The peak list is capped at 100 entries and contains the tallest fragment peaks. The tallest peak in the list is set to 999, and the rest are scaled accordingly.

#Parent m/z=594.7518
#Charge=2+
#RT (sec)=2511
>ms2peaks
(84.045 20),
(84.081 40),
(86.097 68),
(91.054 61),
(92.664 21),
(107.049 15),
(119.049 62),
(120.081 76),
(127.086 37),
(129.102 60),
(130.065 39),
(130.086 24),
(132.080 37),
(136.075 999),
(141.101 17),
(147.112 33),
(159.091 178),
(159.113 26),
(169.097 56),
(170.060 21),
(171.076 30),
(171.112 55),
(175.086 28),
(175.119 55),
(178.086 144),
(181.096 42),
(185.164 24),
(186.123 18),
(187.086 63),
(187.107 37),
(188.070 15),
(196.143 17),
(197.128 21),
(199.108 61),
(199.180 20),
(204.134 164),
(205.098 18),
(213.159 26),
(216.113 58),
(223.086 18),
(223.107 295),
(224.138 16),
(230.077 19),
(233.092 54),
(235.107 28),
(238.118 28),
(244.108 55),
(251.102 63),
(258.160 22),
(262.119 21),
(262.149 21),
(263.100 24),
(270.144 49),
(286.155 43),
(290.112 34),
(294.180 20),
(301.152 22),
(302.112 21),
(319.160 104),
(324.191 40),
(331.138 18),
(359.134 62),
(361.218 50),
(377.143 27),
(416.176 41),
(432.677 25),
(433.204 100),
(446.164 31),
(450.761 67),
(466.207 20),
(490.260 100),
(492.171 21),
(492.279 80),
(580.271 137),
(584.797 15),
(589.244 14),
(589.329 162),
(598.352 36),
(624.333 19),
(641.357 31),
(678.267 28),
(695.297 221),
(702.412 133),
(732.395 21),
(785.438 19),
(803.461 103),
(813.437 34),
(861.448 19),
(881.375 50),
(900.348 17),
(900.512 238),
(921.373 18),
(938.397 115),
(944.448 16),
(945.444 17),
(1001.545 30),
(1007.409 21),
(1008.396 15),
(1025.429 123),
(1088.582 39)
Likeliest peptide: YSGWDFNDGK
Conf.: secure, 99%
Mods: none | Formula: C54H69N13O18 | Calculated monoisotopic mass: 1187.4884 Da | Precursor error: +0.6 ppm | Matched intensity: 57% | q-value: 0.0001 | Termini: one end was not made by the enzyme
Matched peaks: imm(K-NH3) 84.081, imm(F) 120.081, y(1)-H2O 129.102, y(1)-NH3 130.086, imm(Y) 136.075, y(1) 147.112, imm(W) 159.091, y(2)-H2O 186.123, y(2)-NH3 187.107, y(2) 204.134, int(GW-CO) 216.113, a(2) 223.107, int(ND) 230.077, b(2)-H2O 233.092, int(DF-CO) 235.107, int(GW) 244.108, b(2) 251.102, int(FN) 262.119, int(DF) 263.100, b(3)-H2O 290.112, y(3)-H2O 301.152, int(WD) 302.112, y(3) 319.160, int(SGW) 331.138, int(GWD) 359.134, int(DFN) 377.143, y(4)-NH3 416.176, y(7)-NH3^2+ 432.677, y(4) 433.204, int(SGWD) 446.164, int(DFND) 492.171, y(5) 580.271, y(6)-NH3 678.267, y(6) 695.297, y(7) 881.375, y(8)-NH3 921.373, y(8) 938.397, y(9)-H2O 1007.409, y(9)-NH3 1008.396, y(9) 1025.429

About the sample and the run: Sample species: Homo sapiens. Sample conditions: material: saliva. Enzyme used for proteolysis: trypsin. Acquisition details: instrument Q Exactive, fragmentation HCD.